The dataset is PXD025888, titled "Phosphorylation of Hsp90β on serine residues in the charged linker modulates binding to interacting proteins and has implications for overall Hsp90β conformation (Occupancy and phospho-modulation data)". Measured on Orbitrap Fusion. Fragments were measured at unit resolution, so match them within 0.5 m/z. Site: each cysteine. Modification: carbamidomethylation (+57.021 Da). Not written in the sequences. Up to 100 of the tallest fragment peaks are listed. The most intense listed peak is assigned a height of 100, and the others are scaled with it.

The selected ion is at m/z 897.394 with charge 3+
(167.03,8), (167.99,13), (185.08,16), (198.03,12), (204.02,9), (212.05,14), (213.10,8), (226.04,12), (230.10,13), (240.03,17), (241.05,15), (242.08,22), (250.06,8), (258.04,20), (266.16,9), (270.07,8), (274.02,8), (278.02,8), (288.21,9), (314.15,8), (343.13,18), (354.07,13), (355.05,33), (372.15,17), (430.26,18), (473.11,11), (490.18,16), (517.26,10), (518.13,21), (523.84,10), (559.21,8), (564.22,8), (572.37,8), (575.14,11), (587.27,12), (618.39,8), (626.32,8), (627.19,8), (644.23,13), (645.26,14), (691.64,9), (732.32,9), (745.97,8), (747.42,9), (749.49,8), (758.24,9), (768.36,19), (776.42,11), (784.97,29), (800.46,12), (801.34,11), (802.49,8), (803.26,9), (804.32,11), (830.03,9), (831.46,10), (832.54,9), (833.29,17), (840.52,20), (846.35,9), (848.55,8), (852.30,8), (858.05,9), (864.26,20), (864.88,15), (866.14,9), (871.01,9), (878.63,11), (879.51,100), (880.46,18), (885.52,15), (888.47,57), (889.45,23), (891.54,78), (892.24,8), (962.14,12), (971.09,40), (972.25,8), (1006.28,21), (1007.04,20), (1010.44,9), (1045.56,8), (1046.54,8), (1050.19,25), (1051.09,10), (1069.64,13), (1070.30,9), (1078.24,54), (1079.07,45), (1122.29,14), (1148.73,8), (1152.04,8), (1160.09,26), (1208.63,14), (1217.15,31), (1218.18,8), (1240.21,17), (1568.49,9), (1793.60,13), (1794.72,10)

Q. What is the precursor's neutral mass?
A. Taking the proton mass 1.00728 off the m/z and then multiplying by 3 gives 2689.160 Da.

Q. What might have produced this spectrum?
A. QENYGSAFPQGGENR[Label:13C(6)15N(4)]NENEESTSK[Label:13C(6)15N(2)] (very high, 99%)

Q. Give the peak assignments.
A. 242.08 y2 | 343.13 y3 | 430.26 y4 | 559.21 y5 | 1045.56 y9 | 1568.49 y14 | 784.97 y14²⁺ | 1793.60 y16 | 971.09 y17²⁺ | 1006.28 y18²⁺ | 1050.19 y19²⁺ | 1078.24 y20²⁺ | 1160.09 y21²⁺ | 1217.15 y22²⁺ | 258.04 b2 | 372.15 b3 | 888.47 y16-H2O²⁺ | 240.03 b2-H2O | 354.07 b3-H2O | 355.05 b3-NH3 | 575.14 b5-NH3 | 732.32 b7-H2O | 879.51 b8-H2O | 230.10 a2 | 564.22 a5 | 891.54 parent-H2O³⁺ | 1794.72 y16 13C

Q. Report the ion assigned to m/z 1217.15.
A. m/z 1217.15 is identified as y22²⁺, representing the last 22 residues (NYGSAFPQGGENRNENEESTSK), charge 2+.

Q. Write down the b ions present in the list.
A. b2 and b3.